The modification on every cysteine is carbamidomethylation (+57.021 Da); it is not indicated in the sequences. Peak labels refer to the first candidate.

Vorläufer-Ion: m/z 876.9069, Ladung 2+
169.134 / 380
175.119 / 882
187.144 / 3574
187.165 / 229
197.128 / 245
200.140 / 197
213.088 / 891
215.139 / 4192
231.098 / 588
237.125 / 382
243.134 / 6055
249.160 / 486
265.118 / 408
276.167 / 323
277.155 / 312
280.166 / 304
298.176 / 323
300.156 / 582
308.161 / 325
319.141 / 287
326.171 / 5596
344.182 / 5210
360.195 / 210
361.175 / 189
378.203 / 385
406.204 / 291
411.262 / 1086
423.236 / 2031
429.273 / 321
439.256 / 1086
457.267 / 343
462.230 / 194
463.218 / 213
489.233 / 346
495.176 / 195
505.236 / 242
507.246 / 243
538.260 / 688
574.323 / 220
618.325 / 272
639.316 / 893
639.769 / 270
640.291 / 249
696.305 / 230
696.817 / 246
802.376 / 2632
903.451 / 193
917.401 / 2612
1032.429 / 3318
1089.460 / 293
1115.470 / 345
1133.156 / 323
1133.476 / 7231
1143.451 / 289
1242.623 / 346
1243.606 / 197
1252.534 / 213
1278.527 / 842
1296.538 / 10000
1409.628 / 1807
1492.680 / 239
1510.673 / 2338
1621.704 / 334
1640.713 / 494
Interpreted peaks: 175.119 (y1), 213.088 (int(ET-H2O)), 215.139 (a2), 231.098 (int(ET)), 237.125 (int(YT-CO)), 243.134 (b2), 249.160 (int(IY-CO)), 265.118 (int(YT)), 276.167 (y2), 277.155 (int(IY)), 326.171 (b3-H2O), 344.182 (b3), 360.195 (int(TIY-H2O)), 378.203 (int(TIY)), 423.236 (y3), 429.273 (a4), 439.256 (b4-H2O), 457.267 (b4), 495.176 (int(YTDD)), 507.246 (int(ETIY)), 538.260 (y4), 639.316 (y5), 639.769 (y10-H2O++), 696.305 (y11-H2O++), 802.376 (y6), 917.401 (y7), 1032.429 (y8), 1115.470 (y9-H2O), 1133.476 (y9), 1278.527 (y10-H2O), 1296.538 (y10), 1409.628 (y11), 1510.673 (y12), 1621.704 (y13-H2O)
Shortlist:
1. IETIYTDDYTDFTR, 0.99
Mods: none | Chemical formula: C78H113N17O29 | Theoretical neutral mass: 1751.7890 Da | Precursor error: +5.8 ppm | Observed mass: 1751.799 Da

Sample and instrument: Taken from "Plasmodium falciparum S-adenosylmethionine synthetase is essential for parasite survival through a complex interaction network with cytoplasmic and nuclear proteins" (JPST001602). Sample details: organism: Plasmodium falciparum; strain: NF54; extract: streptavidin pull-down of biotinylated proteins; method: nanoLC-MS/MS Orbitrap Exploris 480 DDA positive mode. The enzyme used for digestion was trypsin. Fragmented using HCD.